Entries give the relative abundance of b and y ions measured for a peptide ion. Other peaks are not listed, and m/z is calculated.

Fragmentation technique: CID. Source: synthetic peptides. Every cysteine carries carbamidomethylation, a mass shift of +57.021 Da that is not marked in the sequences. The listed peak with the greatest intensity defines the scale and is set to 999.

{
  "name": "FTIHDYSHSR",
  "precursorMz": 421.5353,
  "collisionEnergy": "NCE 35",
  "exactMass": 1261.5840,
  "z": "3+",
  "mz": [200.109,243.625,249.123,250.137,262.151,307.650,325.156,382.670,399.210,451.199,486.242,499.266,501.227,507.741,558.265,614.293,649.305,764.332],
  "int": [40,20,100,20,50,20,190,60,80,420,60,90,30,999,240,70,50,110],
  "assignment": ["y3(2+)","y4(2+)","b2","b4(2+)","y2","b5(2+)","y5(2+)","y6(2+)","y3","y7(2+)","y4","b4","b8(2+)","y8(2+)","y9(2+)","b5","y5","y6"]
}

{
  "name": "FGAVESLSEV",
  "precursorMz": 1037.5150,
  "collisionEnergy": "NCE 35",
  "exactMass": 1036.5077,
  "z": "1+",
  "mz": [334.161,375.203,504.245,534.277,591.277,663.320,704.361,762.388,791.393,833.425,890.447,920.436],
  "int": [20,10,130,50,90,100,539,50,240,30,20,999],
  "assignment": ["y3","b4","b5","y5","b6","y6","b7","y7","b8","y8","y9","b9"]
}

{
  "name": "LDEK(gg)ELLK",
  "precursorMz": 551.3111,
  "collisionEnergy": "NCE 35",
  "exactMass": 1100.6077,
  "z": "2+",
  "mz": [229.118,260.197,358.161,373.281,421.716,437.256,478.258,494.769,502.324,600.299,729.341,744.461,842.425,873.504,955.509,988.531],
  "int": [150,130,40,140,10,260,80,999,190,80,70,240,170,360,539,160],
  "assignment": ["b2","y2","b3","y3","b6(2+)","y6(2+)","b7(2+)","y7(2+)","y4","b4","b5","y5","b6","y6","b7","y7"]
}

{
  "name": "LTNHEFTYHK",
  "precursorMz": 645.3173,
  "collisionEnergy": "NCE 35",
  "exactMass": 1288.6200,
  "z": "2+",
  "mz": [284.172,447.235,466.241,481.230,538.251,548.283,572.265,588.775,595.283,695.351,742.352,824.394,843.400,961.453,1006.463,1075.496,1143.522],
  "int": [136,136,182,318,908,227,999,545,409,545,227,636,182,454,681,227,409],
  "assignment": ["y2","y3","b4","y7(2+)","y8(2+)","y4","b9(2+)","y9(2+)","b5","y5","b6","y6","b7","y7","b8","y8","b9"]
}

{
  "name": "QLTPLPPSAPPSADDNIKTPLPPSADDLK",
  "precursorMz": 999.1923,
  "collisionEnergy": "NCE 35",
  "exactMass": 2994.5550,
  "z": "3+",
  "mz": [343.198,553.334,641.356,754.920,812.433,842.425,869.947,905.509,948.981,972.507,1046.034,1052.562,1077.576,1081.552,1125.068,1126.102,1153.610,1173.595,1174.628,1222.121,1278.663,1327.190,1368.690,1377.714],
  "int": [20,50,20,30,40,50,20,60,20,10,300,40,10,20,10,40,30,60,40,999,20,559,30,100],
  "assignment": ["b3","b5","y12(2+)","y14(2+)","y15(2+)","y8","y16(2+)","b9","y18(2+)","b19(2+)","y20(2+)","y10","b21(2+)","y21(2+)","y22(2+)","b22(2+)","y11","y23(2+)","b23(2+)","y24(2+)","y25(2+)","y26(2+)","b27(2+)","y27(2+)"]
}

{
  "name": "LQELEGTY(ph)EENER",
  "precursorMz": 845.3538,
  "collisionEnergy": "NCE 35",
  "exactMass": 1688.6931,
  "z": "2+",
  "mz": [242.150,304.162,371.193,418.204,460.163,484.277,510.687,539.198,547.247,603.719,613.319,660.261,670.341,676.290,724.782,771.388,788.812,919.319,1014.418,1020.367,1077.388,1143.461,1206.431,1272.503,1319.515,1386.546,1448.558,1515.589],
  "int": [20,20,140,70,10,130,10,30,70,40,210,30,50,180,150,180,70,250,80,140,999,50,220,40,170,20,120,20],
  "assignment": ["b2","y2","b3","y3","y6(2+)","b4","y7(2+)","y8(2+)","y4","y9(2+)","b5","y10(2+)","b6","y5","y11(2+)","b7","y12(2+)","y6","b8","y7","y8","b9","y9","b10","y10","b11","y11","b12"]
}

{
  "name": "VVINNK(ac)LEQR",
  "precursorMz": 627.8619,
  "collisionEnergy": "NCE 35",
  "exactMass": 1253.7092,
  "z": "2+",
  "mz": [199.144,303.178,312.228,415.230,426.271,432.220,472.251,528.793,540.314,540.806,545.304,578.328,710.420,715.410,823.504,829.453,943.496,952.546,1056.580,1080.605],
  "int": [60,90,40,20,40,150,60,999,30,20,160,60,60,90,50,180,310,50,140,40],
  "assignment": ["b2","y2","b3","y6(2+)","b4","y3","y7(2+)","y8(2+)","b5","b9(2+)","y4","y9(2+)","b6","y5","b7","y6","y7","b8","y8","b9"]
}

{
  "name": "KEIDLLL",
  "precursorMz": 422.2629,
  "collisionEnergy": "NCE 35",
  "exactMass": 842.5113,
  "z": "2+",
  "mz": [132.102,245.186,356.716,358.270,371.229,473.297,486.256,599.340,712.424],
  "int": [180,80,180,10,30,30,10,230,999],
  "assignment": ["y1","y2","b6(2+)","y3","b3","y4","b4","b5","b6"]
}

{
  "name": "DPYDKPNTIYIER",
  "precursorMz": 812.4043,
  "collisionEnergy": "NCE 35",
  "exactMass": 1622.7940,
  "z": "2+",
  "mz": [376.150,491.177,567.319,580.309,619.272,624.833,693.393,706.364,754.891,794.441,1005.536,1133.631,1248.658],
  "int": [20,40,40,10,20,30,20,40,999,210,160,30,20],
  "assignment": ["b3","b4","y9(2+)","y4","b5","y10(2+)","y5","y11(2+)","y12(2+)","y6","y8","y9","y10"]
}